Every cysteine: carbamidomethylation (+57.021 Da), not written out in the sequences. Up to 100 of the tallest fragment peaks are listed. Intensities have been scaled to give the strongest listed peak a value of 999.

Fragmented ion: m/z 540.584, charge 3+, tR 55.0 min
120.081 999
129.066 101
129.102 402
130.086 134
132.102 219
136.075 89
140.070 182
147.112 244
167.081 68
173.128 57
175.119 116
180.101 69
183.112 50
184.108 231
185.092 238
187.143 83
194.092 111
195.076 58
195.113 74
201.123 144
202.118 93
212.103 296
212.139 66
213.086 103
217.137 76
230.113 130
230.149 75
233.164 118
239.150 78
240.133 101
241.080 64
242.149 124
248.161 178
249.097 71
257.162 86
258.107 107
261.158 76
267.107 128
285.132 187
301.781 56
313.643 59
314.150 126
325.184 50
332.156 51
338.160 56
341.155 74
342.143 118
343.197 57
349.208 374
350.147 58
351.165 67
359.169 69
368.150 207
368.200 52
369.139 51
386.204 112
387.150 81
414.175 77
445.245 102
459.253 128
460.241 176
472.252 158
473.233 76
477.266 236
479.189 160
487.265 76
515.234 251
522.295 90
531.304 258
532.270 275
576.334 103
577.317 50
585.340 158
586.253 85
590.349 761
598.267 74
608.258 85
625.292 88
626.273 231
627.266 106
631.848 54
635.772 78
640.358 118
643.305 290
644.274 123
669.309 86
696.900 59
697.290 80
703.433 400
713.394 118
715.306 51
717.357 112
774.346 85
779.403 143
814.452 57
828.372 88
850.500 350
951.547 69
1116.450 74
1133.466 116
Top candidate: KQEEQMETEHFAL [99%]
Modified residues: none; Theoretical neutral mass: 1618.7297 Da; Bonds covered: 8 of 12; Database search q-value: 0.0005; Precursor neutral mass: 1618.730 Da; Order taken from the database: K1-Q2, E4-Q5, T8-E9, F11-A12
Annotation: 132.102 y1, 487.265 y4, 717.357 y6, 257.162 b2, 386.204 b3, 643.305 b5, 774.346 b6, 635.772 b10^2, 239.150 b2-H2O, 240.133 b2-NH3, 120.081 b2-H2O^2, 185.092 b3-NH3^2, 625.292 b5-H2O, 626.273 b5-NH3, 313.643 b5-NH3^2, 1116.450 b9-NH3, 369.139 int QEE-H2O, 387.150 int QEE, 414.175 int EHF

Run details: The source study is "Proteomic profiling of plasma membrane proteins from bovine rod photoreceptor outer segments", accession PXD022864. The study's record names Bos taurus and Mus musculus. Conditions of this sample: material: retina serial section; section number: 5. Digestion: trypsin. The fragmentation method was HCD, and the measurements were made on Q Exactive HF.